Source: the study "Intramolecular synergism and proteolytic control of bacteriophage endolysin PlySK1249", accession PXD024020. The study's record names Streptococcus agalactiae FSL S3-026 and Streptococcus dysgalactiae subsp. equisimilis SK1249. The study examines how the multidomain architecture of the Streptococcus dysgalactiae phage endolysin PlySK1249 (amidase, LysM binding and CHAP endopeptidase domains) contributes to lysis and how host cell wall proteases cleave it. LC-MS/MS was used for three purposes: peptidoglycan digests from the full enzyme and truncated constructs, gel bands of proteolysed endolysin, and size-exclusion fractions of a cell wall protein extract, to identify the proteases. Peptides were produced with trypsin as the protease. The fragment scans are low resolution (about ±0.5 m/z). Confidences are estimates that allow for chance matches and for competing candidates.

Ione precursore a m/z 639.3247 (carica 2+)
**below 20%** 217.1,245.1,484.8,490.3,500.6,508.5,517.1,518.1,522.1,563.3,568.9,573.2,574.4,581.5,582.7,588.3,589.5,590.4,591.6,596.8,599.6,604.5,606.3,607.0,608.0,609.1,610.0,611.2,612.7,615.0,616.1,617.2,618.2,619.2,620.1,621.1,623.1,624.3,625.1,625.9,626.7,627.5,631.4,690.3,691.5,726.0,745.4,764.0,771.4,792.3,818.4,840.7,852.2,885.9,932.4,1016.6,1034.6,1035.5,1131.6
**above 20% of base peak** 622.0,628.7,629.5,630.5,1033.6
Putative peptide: LMTNQTVDLDK, confident
Modifications: none
Formula: C53H92N14O20S
Monoisotopic mass: 1276.6333 Da
Error: +1.2 ppm
Bond coverage: 6 of 10
Protein: D-alanine--D-alanine ligase (ddl, Q8E640)
Location: 65-75
Organism: Streptococcus agalactiae
Ions assigned: a2 217.1 | y4 490.3 | y9(2+) 517.1 | b5 588.3 | prec-18(2+) 630.5 | y6 690.3 | b7-17 771.4 | y7 818.4 | y8 932.4 | y9 1033.6 | y9+i 1034.6 | b10 1131.6